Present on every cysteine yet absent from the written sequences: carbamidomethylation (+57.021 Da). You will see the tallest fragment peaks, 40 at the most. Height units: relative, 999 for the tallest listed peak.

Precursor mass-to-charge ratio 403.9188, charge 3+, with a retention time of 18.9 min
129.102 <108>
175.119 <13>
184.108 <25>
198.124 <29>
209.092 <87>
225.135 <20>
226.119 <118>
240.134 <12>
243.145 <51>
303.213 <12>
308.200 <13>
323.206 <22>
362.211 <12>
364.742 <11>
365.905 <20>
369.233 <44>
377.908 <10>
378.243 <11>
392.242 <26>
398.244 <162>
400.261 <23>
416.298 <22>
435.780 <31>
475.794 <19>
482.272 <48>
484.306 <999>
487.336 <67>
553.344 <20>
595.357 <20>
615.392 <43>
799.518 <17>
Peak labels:
- 175.12: y(1)
- 303.21: y(2)
- 416.30: y(3)
- 487.34: y(4)
- 615.39: y(5)
- 308.20: y(5)^2+
- 364.74: y(6)^2+
- 799.52: y(7)
- 400.26: y(7)^2+
- 435.78: y(8)^2+
- 484.31: y(9)^2+
- 323.21: y(9)^3+
- 365.91: y(10)^3+
- 243.15: b(2)
- 482.27: b(5)
- 595.36: b(6)
- 362.21: b(7)^2+
- 475.79: y(9)-NH3^2+
- 225.14: b(2)-H2O
- 226.12: b(2)-NH3
- 398.24: p-NH3^3+
- 240.13: internal PAA
ID: NKPAALQALKR (confidence 99%)
Modifications: none | Formula: C53H96N18O14 | Backbone bonds with an ion: 10 of 10 | Neutral mass: 1208.735 Da | Order taken from the database: none

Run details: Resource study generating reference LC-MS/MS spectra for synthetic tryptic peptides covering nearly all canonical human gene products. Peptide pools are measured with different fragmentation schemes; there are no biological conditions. The sample: run type: standard. Fragmentation | HCD. Origin: chemical peptide synthesis.